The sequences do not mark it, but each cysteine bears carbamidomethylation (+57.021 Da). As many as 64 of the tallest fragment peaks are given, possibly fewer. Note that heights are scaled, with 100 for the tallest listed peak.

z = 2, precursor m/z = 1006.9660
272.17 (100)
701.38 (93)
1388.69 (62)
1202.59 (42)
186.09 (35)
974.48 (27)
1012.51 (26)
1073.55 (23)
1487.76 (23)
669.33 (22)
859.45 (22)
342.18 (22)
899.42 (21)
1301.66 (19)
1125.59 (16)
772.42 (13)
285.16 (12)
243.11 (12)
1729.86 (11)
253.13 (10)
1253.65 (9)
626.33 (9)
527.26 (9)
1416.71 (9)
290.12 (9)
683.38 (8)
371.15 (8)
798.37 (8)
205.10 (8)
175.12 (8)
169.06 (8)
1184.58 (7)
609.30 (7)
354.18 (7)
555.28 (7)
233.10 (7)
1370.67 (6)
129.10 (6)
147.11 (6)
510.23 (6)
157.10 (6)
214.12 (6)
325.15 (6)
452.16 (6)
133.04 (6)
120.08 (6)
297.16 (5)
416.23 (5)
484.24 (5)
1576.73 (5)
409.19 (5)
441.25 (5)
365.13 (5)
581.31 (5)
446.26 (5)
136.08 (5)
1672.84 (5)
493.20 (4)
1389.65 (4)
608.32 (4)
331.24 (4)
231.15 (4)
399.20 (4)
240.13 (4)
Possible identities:
  TMGFCYQILTEPNADPR (0.99)
Molecular formula: C87H133N23O28S2 | Calculated mass: 2011.9132 Da | Precursor error: +2.1 ppm | Matched intensity: 31% | Cleavages seen: 12 of 16 | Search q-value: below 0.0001 | Protein: Importin-7 (IPO7, O95373) | Protein positions: 411-427 | Organism: Homo sapiens
Matched peaks: 120.08 = immonium F, 133.04 = immonium C(cam), 136.08 = immonium Y, 175.12 = y1, 205.10 = a2, 233.10 = b2, 272.17 = y2, 290.12 = b3, 365.13 = internal-GFC, 452.16 = internal-CYQ, 669.33 = y6, 798.37 = y7, 899.42 = y8, 1012.51 = y9, 1125.59 = y10, 1253.65 = y11, 1416.71 = y12, 1576.73 = y13

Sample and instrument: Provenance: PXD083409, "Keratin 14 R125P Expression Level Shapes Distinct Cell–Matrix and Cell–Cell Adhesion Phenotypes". Material from Homo sapiens was analysed. Sample details: material: integrin adhesion complexes from keratinocytes; time: 72 h culture; extract: DTBP-crosslinked integrin adhesion complex isolation, in-gel trypsin digestion. Proteolysis: trypsin. Measured on Q Exactive HF.